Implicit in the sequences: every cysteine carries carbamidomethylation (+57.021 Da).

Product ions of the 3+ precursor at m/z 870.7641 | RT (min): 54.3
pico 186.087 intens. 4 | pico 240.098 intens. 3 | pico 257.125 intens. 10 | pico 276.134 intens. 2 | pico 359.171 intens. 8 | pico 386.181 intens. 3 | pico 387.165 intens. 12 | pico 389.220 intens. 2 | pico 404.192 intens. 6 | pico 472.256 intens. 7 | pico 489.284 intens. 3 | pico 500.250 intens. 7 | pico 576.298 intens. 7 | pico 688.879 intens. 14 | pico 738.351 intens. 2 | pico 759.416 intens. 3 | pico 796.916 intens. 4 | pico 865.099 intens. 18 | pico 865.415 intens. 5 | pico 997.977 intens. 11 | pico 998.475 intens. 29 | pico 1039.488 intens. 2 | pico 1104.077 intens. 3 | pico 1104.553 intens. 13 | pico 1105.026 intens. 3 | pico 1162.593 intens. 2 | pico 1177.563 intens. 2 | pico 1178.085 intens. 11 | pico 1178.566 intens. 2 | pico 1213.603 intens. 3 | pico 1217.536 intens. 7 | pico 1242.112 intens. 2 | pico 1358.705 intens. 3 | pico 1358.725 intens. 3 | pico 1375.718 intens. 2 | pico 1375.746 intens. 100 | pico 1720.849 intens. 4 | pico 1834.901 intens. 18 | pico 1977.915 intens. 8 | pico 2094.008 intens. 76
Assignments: y6 (759.416), y11 (1375.746), y14 +ETD (1720.849), y15 +N (1834.901), y16++ +C (997.977), y17 +V (2094.008), b2 +QG (186.087), b3 +A (257.125), b4 +F (404.192), y9-NH3 (1162.593), y11-NH3 (1358.725), y16-NH3 (1977.915), b3-NH3 (240.098), b4-H2O (386.181), b4-NH3 (387.165), b5-NH3 (500.250), b11-H2O (1217.536), internal GAF (276.134), internal GAFI (389.220)
Call: QGAFIVCNETDPVYTRPQYPVR
ID confidence: highly likely, 90%
Also possible: none close
Elemental formula: C116H176N32O35S; Cleavages seen: 9 of 21; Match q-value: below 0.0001; Taxon: Sordaria macrospora; Measured neutral mass: 2609.270 Da; Residues whose order the peaks leave open: Q1-G2, E9-D11, P12-R16, P17-R22

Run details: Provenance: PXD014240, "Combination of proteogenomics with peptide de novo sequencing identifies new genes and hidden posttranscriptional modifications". The biological material was derived from Sordaria macrospora. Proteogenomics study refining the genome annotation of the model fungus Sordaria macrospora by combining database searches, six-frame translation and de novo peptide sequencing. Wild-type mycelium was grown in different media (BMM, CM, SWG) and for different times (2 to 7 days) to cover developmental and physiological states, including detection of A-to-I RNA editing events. Proteins were proteolysed with trypsin.